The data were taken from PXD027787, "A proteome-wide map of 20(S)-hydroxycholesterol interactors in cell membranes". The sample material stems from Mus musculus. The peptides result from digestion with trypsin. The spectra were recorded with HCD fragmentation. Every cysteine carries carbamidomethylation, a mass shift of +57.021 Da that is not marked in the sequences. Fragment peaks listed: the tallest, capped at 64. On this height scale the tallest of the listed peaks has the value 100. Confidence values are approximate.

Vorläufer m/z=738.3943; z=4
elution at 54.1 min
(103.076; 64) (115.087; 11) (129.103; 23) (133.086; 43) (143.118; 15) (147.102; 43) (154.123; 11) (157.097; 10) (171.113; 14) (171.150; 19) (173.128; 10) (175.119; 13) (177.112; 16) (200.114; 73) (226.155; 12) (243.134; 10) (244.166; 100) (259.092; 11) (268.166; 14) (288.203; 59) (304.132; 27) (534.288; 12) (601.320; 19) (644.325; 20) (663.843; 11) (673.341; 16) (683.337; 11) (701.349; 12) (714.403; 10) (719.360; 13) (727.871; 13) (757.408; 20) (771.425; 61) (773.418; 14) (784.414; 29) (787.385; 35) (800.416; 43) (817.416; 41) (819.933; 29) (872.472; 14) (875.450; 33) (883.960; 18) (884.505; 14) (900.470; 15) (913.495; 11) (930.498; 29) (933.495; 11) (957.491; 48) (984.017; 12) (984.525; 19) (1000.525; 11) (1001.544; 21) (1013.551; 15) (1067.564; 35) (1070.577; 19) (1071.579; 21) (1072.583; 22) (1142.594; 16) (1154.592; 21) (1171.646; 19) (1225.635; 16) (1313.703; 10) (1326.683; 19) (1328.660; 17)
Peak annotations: y1 at 175.119, y2 at 288.203, y7 at 817.416, y8 at 930.498, y9 at 1067.564, y9^2+ at 534.288, y10 at 1154.592, y11 at 1225.635, y12 at 1326.683, y12^2+ at 663.843, y13^2+ at 727.871, y14^2+ at 784.414, y15^2+ at 819.933, y16^2+ at 883.960, y17^2+ at 933.495, y18^2+ at 984.017, b1 at 157.097, b6 at 701.349, b7 at 800.416, b8 at 913.495, y13-NH3^2+ at 719.360, y16-NH3^2+ at 875.450, b6-H2O at 683.337, a1 at 129.103, y18^2+ iso1 at 984.525
Proposed sequence: (carb)-LGKEETVLATVQALQTASHLSQQADLR (possible)